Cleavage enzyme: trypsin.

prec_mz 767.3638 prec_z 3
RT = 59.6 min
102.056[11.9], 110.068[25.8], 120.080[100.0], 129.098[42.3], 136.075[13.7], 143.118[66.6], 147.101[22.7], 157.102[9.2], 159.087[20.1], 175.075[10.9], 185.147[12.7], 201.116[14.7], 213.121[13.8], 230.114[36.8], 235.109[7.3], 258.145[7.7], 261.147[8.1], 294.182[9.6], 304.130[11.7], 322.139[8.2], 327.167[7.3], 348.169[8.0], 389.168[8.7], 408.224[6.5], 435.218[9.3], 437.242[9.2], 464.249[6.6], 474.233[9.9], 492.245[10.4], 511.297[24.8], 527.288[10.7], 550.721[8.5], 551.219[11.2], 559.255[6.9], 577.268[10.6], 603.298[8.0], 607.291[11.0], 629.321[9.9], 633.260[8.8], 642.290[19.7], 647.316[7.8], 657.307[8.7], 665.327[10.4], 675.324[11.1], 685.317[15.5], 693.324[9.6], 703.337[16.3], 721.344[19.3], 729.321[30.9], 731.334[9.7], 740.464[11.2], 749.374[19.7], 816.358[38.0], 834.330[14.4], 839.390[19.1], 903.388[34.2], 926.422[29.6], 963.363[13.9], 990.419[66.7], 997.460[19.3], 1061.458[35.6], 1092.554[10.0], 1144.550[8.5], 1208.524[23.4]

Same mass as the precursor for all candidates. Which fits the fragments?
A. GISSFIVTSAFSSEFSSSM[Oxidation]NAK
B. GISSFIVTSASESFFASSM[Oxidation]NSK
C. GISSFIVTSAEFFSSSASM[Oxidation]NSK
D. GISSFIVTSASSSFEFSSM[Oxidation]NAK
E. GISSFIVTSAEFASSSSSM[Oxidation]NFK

Candidate E, GISSFIVTSAEFASSSSSM[Oxidation]NFK. The counts of b and y ions that match are 2 for A, 2 for B, 5 for C, 2 for D and 12 for E.

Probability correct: 99%
Fragment matches: 102.056 (imm. E); 120.080 (imm. F); 143.118 (a(2)); 235.109 (internal SF); 258.145 (b(3)); 294.182 (y(2)); 304.130 (internal SSF-18); 322.139 (internal SSF); 327.167 (b(4)-18); 389.168 (internal TSAE); 408.224 (y(3)); 464.249 (a(5)); 474.233 (b(5)-18); 492.245 (b(5)); 642.290 (y(5)); 665.327 (y(6)-64); 729.321 (y(6)); 816.358 (y(7)); 839.390 (y(8)-64); 903.388 (y(8)); 926.422 (y(9)-64); 990.419 (y(9)); 997.460 (y(10)-64); 1061.458 (y(10)); 1092.554 (b(11)); 1208.524 (y(11))